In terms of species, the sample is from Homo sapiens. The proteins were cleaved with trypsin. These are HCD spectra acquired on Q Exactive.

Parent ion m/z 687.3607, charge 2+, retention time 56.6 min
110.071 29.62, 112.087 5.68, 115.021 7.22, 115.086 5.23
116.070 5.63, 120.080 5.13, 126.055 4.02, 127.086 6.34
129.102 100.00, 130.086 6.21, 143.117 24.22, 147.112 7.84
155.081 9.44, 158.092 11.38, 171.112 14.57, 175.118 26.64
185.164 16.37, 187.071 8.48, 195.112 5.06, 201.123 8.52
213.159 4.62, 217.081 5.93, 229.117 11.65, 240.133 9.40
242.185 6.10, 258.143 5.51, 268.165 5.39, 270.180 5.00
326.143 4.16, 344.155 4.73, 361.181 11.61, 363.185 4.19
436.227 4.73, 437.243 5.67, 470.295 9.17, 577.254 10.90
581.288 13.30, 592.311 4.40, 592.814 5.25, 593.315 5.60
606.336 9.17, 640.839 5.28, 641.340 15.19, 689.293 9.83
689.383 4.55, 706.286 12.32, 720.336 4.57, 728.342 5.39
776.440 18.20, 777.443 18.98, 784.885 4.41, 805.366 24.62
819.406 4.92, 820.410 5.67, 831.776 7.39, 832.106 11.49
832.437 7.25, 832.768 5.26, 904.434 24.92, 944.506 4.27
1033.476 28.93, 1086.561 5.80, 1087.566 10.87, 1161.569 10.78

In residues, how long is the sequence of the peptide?
Residues: 12.

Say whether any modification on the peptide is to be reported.
No, there is none to report.

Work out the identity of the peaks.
{"112.087": "immonium R-NH3", "158.092": "y1-NH3", "175.118": "y1", "185.164": "a2", "213.159": "b2", "344.155": "y3-NH3", "361.181": "y3", "470.295": "b4", "577.254": "y5", "581.288": "y10++", "805.366": "y7", "904.434": "y8", "1033.476": "y9", "1161.569": "y10"}

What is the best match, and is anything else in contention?
VLKEVVESEGER, probability 0.99

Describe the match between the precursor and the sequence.
That is an error of -9.4 ppm, since the calculated m/z is 687.3672.

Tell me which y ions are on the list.
y1, y3, y5, y7, y8, y9 and y10.

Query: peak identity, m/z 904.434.
The signal at m/z 904.434 corresponds to y8, namely the last 8 residues (VVESEGER), charge 1+.